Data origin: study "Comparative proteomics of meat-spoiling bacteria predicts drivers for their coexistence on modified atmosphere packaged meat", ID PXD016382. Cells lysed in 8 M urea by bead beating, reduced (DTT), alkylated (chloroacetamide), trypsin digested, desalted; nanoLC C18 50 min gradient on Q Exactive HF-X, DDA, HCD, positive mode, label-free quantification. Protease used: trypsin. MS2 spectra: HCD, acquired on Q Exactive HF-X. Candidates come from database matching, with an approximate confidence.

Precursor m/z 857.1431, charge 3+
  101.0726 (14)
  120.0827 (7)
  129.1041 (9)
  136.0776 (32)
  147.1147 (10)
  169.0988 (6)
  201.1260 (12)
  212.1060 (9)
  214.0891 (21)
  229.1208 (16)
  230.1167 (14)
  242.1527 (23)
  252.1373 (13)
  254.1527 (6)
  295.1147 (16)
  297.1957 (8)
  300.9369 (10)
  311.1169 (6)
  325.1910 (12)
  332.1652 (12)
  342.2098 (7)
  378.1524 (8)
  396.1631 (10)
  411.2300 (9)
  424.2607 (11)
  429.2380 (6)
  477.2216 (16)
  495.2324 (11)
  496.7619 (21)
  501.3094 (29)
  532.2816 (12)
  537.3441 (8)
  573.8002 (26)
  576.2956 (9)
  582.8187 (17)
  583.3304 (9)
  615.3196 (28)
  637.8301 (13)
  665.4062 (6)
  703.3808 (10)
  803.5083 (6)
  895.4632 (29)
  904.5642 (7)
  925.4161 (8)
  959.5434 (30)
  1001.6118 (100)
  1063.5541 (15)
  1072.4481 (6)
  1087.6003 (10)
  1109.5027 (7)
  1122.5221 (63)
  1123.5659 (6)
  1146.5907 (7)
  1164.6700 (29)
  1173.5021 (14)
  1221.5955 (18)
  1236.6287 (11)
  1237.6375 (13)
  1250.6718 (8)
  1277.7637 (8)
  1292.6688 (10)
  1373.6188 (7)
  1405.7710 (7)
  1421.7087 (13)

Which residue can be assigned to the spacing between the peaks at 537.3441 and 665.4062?
Subtraction gives 128.0621, which matches the residue mass of glutamine (Q) (128.0586).

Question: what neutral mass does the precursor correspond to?
Computed: 2568.407 Da. Method: (m/z − 1.00728) × 3.

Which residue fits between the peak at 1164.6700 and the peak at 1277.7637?
The residue mass of leucine or isoleucine (L/I) is 113.0841, which matches the gap of 113.0937.

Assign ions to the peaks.
* 147.1147 = y1
* 803.5083 = y8
* 904.5642 = y9
* 1001.6118 = y10
* 501.3094 = y10 2+
* 1164.6700 = y11
* 1277.7637 = y12
* 169.0988 = b2
* 325.1910 = b4
* 424.2607 = b5
* 537.3441 = b6
* 665.4062 = b7
* 895.4632 = b9
* 1063.5541 = b11
* 1292.6688 = b13
* 129.1041 = y1-H2O
* 1146.5907 = b12-H2O
* 297.1957 = a4
* 254.1527 = internal PGV
* 101.0726 = imm(Q)
* 136.0776 = imm(Y)

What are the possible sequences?
- APGVVLQDDPATQLYPTALTSVGKK [good, 95%]

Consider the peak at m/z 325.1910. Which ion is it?
m/z 325.1910 is identified as b4, representing the first 4 residues (APGV), charge 1+.